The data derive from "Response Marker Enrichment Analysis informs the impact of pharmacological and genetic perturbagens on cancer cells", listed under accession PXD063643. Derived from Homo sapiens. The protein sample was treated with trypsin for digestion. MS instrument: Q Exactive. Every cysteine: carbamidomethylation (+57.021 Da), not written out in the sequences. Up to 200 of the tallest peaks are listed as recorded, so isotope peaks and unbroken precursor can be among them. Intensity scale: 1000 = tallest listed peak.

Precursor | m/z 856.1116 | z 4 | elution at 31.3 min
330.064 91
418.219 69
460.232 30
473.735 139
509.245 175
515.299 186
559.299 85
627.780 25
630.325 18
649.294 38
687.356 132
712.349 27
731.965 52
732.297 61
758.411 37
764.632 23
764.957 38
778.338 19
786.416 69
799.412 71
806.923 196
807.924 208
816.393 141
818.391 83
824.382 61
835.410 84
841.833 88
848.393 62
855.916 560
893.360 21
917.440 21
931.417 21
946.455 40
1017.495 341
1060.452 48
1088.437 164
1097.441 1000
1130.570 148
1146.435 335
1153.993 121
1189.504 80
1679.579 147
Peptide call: PHAPGVQMQAIPEDAVHEDS(ph)GDEDGEDPDKR
Match probability: 90%
Explained intensity: 61%
Backbone bonds with an ion: 12 of 30
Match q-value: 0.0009
From protein: Histone deacetylase 2 (HDAC2, Q92769)
Position in protein: 375-405
Taxon: Homo sapiens
Observed mass: 3420.417 Da
Specificity: one end was not made by the enzyme
Order not shown by the fragments: P1-G5, P12-D22, G25-E26, P28-R31
Fragment annotation: 460.232 = b5, 473.735 = b9^2+, 509.245 = b10^2+, 515.299 = y4, 559.299 = b6, 630.325 = y5, 649.294 = int PEDAVH, 687.356 = b7, 764.632 = y20^3+, 816.393 = y7, 818.391 = b8, 841.833 = y15-98^2+, 931.417 = y8, 946.455 = b9, 1017.495 = b10, 1060.452 = y9, 1097.441 = y20-98^2+, 1130.570 = b11, 1146.435 = y20^2+, 1153.993 = y21-98^2+, 1189.504 = y22-98^2+